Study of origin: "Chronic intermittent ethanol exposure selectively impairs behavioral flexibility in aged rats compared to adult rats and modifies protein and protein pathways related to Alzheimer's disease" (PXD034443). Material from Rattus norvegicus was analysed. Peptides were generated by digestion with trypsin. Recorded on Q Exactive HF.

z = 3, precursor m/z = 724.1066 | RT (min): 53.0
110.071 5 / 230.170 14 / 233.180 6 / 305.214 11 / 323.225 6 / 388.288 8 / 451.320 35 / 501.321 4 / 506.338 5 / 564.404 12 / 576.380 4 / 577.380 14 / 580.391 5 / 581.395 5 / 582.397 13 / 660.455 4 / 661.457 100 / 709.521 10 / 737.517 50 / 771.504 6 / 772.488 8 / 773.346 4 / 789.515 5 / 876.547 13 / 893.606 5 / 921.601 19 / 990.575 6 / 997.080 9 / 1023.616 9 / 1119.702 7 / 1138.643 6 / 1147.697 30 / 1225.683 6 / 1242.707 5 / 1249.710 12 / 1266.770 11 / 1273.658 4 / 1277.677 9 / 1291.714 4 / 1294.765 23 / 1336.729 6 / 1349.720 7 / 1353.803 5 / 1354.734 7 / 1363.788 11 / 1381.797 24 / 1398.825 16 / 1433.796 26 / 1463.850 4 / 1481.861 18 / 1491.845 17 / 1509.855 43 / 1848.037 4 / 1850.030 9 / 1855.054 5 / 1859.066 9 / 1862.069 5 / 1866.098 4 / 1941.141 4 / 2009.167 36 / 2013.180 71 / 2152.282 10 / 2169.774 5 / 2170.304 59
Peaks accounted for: 661.46: y3 | 2170.30: parent | 737.52: b1 | 1509.86: b8 | 451.32: y1 | 1147.70: b5 | 1433.80: y10 | 1381.80: b7 | 1294.77: b6 | 921.60: b3 | 1481.86: a8 | 1491.85: b8-H2O | 876.55: y5 | 564.40: y2 | 1249.71: y8 | 1363.79: b7-H2O | 305.21: intact tag | 1266.77: a6 | 709.52: a1 | 1023.62: y6 | 772.49: y4-NH3 | 1119.70: a5 | 771.50: y4-H2O | 893.61: a3 | 1353.80: a7 | 789.52: y4 | 501.32: b4-NH3++
Possible sequences:
  [TMTpro]-K[TMTpro]PSPEFSQPLK[TMTpro] (secure)
Modifications: a TMTpro tag on the N-terminus, a TMTpro tag on K1 and a TMTpro tag on K11 | Chemical formula: C82[13C]21H167N17[15N]6O26 | Bond coverage: 8 of 10 | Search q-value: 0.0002 | Protein match: Thioredoxin-related transmembrane protein 1 (Tmx1, A0A8I6A1Z5) | Taxon: Rattus norvegicus | Stretches of unproven order: P2-S3, P4-E5